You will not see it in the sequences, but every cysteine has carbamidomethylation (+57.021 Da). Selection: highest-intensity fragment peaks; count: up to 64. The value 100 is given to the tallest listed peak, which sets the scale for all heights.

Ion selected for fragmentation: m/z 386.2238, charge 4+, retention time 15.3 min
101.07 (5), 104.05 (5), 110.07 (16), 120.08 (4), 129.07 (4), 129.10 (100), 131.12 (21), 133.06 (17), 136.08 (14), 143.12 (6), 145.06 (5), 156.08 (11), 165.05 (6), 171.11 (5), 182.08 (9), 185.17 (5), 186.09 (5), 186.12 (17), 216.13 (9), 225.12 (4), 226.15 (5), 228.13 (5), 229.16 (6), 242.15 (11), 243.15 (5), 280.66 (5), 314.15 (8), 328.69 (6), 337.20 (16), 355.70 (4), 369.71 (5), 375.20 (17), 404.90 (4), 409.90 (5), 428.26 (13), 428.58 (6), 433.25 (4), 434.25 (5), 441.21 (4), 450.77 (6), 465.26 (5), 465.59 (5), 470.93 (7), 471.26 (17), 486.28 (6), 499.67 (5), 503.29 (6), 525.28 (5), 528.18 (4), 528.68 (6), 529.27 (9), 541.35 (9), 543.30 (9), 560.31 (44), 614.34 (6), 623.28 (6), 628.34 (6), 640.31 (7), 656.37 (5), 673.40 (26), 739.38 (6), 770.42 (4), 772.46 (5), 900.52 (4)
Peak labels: 560.31 [y6], 673.40 [y7], 375.20 [y4], 133.06 [y1], 337.20 [y7^2], 242.15 [b2], 543.30 [y12^2], 314.15 [internal-NAGA], 486.28 [y11^2], 328.69 [y7-NH3^2], 503.29 [y5], 450.77 [y10^2], 434.25 [y14^3], 280.66 [y6^2], 101.07 [imm Q], 772.46 [y8], 243.15 [y2-H2O], 656.37 [y7-NH3], 228.13 [internal-GAV], 225.12 [b2-NH3], 770.42 [b8], 900.52 [y10]
Candidates:
  LQSKNAGAVIGKGGKN (confidence 0.99)
Modifications: none; Formula: C65H116N22O21; Calculated mass: 1540.8685 Da; Explained intensity: 35%; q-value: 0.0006; Protein: Heterogeneous nuclear ribonucleoprotein K (HNRNPK, P61978); Residues: 49-64; Protein's organism: Homo sapiens

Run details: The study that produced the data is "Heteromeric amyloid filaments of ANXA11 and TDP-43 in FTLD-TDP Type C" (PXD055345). Sample from Homo sapiens. Sample conditions: material: prefrontal cortex, sarkosyl-insoluble filament extract; clinical group: FTLD-TDP type C; extract: sarkosyl-insoluble, chymotrypsin digest; fraction: 4. For digestion, chymotrypsin was used. The instrument in this experiment was Q Exactive Plus; ions were fragmented by HCD.